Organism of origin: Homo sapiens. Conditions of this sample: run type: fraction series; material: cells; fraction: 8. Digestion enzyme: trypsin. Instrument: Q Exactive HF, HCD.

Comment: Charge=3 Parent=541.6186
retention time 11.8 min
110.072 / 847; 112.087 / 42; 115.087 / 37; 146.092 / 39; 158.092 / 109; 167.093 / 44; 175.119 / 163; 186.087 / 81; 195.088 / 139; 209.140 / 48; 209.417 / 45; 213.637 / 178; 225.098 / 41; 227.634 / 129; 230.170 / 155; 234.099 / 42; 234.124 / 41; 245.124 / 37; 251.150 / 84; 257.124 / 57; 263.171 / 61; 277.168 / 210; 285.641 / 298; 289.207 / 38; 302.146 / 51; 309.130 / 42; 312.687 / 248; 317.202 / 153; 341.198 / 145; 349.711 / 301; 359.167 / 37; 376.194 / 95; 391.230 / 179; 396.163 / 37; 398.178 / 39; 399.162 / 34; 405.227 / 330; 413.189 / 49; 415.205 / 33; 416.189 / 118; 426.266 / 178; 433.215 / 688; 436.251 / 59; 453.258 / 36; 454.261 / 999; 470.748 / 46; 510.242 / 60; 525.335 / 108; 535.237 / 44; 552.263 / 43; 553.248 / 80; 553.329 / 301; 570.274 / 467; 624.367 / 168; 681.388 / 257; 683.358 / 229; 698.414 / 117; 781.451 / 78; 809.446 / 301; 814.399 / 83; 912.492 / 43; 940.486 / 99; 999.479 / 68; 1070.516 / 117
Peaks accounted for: Imm-H = 110.07, Imm-R-NH3 = 112.09, y1-NH3 = 158.09, int(HG-CO) = 167.09, y1 = 175.12, int(GQ) = 186.09, int(HG) = 195.09, b2²⁺ = 227.63, cleaved tag = 230.17, y2-NH3 = 245.12, int(LH) = 251.15, int(AGQ) = 257.12, b3²⁺ = 277.17, y6²⁺ = 285.64, a1 = 289.21, y3-NH3 = 302.15, int(HGGG) = 309.13, b4²⁺ = 312.69, b1 = 317.20, b5²⁺ = 341.20, y4-NH3 = 359.17, y4 = 376.19, b6²⁺ = 405.23, y5-H2O = 415.21, y5-NH3 = 416.19, a2 = 426.27, y5 = 433.22, b2-H2O = 436.25, b2 = 454.26, b7²⁺ = 470.75, a3 = 525.34, y6-H2O = 552.26, y6-NH3 = 553.25, b3 = 553.33, y6 = 570.27, b4 = 624.37, b5 = 681.39, y7 = 683.36, a6 = 781.45, b6 = 809.45, y8 = 814.40, a7 = 912.49, b7 = 940.49, y10 = 999.48, y11 = 1070.52
Candidate: [TMT6plex]-SHVAGQMLHGGGSR
Probability: 0.99
Precursor mass error: +1.8 ppm; Intensity explained: 85%; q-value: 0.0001; Species: Homo sapiens; Observed mass: 1621.834 Da